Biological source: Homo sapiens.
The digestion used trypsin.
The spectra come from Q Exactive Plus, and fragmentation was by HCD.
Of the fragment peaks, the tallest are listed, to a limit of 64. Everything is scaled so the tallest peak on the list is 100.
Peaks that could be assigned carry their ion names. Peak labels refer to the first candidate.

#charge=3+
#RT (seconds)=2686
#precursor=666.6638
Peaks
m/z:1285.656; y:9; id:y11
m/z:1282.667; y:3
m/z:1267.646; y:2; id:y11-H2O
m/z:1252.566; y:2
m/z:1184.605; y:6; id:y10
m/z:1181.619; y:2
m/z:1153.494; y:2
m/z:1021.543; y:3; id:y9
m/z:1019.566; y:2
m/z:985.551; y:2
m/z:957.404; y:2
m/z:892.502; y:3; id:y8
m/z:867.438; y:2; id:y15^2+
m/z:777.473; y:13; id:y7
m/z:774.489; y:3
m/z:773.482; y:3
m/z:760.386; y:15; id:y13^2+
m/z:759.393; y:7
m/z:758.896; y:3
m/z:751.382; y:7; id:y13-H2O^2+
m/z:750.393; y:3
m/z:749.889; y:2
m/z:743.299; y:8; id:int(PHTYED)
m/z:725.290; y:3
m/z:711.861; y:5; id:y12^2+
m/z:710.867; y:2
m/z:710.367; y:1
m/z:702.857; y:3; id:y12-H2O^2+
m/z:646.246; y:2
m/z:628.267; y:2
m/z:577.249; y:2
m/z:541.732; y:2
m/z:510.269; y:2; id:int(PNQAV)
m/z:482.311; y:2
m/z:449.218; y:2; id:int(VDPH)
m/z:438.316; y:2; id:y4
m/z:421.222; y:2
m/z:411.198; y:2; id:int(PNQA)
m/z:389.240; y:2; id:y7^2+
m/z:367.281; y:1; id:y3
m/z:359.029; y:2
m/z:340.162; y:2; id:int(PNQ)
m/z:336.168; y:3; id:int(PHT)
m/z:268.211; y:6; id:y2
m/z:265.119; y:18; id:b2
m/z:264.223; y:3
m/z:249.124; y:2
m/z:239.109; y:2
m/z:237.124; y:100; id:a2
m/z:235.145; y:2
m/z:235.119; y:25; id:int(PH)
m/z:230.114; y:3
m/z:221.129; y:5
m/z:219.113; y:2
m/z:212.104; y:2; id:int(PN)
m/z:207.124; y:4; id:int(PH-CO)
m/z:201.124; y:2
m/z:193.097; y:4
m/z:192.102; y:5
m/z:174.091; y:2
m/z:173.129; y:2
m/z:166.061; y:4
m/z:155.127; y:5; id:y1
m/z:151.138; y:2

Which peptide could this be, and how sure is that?
TYVDPHTYEDPNQAVLK(+8) (confidence 99%)

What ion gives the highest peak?
Identity of m/z 237.124: a2 - the first 2 residues (TY), charge 1+, minus CO.